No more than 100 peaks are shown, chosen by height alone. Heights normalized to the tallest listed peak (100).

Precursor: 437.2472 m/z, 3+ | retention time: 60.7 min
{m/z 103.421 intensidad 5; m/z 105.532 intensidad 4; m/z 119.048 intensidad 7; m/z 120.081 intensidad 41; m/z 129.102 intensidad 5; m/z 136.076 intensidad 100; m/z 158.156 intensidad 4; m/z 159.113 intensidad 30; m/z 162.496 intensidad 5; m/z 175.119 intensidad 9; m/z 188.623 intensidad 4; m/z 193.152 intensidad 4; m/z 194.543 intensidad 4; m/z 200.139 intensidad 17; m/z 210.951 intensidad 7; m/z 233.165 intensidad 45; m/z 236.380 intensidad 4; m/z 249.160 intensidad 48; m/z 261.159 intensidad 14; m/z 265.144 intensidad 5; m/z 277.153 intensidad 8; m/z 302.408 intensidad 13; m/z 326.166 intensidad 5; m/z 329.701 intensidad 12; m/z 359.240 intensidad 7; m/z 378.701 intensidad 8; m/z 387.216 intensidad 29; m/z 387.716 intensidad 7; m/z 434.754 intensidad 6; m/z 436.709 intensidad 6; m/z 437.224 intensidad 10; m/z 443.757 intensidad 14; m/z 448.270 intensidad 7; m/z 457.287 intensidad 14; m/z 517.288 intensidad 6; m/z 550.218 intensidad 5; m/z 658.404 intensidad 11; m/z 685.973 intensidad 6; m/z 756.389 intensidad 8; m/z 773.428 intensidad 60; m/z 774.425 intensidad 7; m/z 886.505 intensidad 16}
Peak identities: 175.119 y1 +R | 359.240 y3 +LA | 658.404 y6 +GNK | 329.701 y6²⁺ | 773.428 y7 +N(+0.98) | 387.216 y7²⁺ | 886.505 y8 +L | 443.757 y8²⁺ | 517.288 y9²⁺ +F | 277.153 b2 +YL | 756.389 y7-NH3 | 378.701 y7-NH3²⁺ | 249.160 a2 | 233.165 internal LF-CO | 261.159 internal LF | 120.081 imm(F) | 136.076 imm(Y) | 387.716 y7²⁺+i | 774.425 y7+i
Suggested sequence: YLFLN(+0.98)GNKLAR [98%]
PTMs: deamidation on N5
Formula: C61H96N16O16
Precursor mass error: +0.6 ppm
Matched intensity: 72%
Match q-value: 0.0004
Species: Homo sapiens
Neutral mass: 1308.720 Da
Residues the ladder does not order: Y1-L2, G6-K8, L9-A10

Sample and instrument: Taxonomy: Homo sapiens. Sample conditions: material: synovial fluid; clinical group: knee osteoarthritis. Proteins were proteolysed with trypsin. Instrument used: Q Exactive HF-X. Fragmentation used: HCD.